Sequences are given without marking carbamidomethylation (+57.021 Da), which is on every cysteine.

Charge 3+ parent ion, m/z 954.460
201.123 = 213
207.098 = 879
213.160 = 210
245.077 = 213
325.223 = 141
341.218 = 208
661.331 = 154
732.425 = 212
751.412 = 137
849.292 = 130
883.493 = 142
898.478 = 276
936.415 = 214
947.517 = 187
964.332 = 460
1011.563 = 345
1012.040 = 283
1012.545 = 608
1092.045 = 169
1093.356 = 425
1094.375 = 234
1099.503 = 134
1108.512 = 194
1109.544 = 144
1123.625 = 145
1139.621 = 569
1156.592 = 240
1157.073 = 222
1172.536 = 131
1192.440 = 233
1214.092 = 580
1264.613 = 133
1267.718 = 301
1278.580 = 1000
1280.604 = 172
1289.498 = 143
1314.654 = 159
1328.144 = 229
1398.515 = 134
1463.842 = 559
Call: VIQATTHFLQKPVPGFEECEDEVTS
Posterior probability: 99%
Modifications: only the fixed ones
Monoisotopic mass: 2860.3589 Da
Explained intensity: 56%
Backbone bonds with an ion: 13 of 24
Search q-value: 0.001
Species: Mus musculus
Cleavage: one end was not made by the enzyme
Order taken from the database: V1-I2, A4-H7, P12-V13, P14-E17, E20-D21, E22-V23, T24-S25
Assignments: 207.10 y2, 1012.55 b18++ iso1, 1214.09 b21++, 1139.62 b10, 1463.84 b13, 1011.56 b9, 1267.72 b11, 1012.04 b18++, 898.48 b8, 1328.14 b23++, 201.12 internal VT, 245.08 internal ED, 732.43 b13++, 213.16 b2, 341.22 b3, 947.52 b17++, 1092.05 b19++, 325.22 internal KPV, 751.41 b7

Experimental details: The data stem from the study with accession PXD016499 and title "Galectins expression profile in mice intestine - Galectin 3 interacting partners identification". Taxonomy: Mus musculus. Experimental condition: strain: C57BL/6; material: jejunum enterocytes. Enzyme: trypsin. Fragmentation mode: HCD.